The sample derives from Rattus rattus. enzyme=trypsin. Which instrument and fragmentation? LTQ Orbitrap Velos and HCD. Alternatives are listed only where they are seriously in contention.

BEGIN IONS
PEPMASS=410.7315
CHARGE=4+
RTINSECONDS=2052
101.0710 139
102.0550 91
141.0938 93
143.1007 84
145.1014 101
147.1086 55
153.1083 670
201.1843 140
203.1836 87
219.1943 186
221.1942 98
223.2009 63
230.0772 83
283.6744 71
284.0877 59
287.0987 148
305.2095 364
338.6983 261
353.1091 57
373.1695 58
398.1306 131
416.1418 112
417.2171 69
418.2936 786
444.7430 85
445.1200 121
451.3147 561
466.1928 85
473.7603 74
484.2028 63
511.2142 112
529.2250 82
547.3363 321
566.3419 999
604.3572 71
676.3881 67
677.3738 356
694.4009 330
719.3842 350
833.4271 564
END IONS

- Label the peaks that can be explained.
  y2+ 566.3419
b1+ 418.2936
b5+ 833.4271
y1+ 451.3147
intact tag 305.2095
y3-NH3+ 677.3738
b4+ 719.3842
y3+ 694.4009
b2+ 547.3363
y3-H2O++ 338.6983
internal GDN 287.0987
imm. Q 101.0710
internal EGDN 416.1418
imm. E 102.0550
internal DN 230.0772
y2++ 283.6744
b3+ 604.3572
y3-H2O+ 676.3881

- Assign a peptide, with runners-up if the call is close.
  (+304.21)-LEGDNIQDK(+304.21)
Match probability: 99%
Close rivals: n/a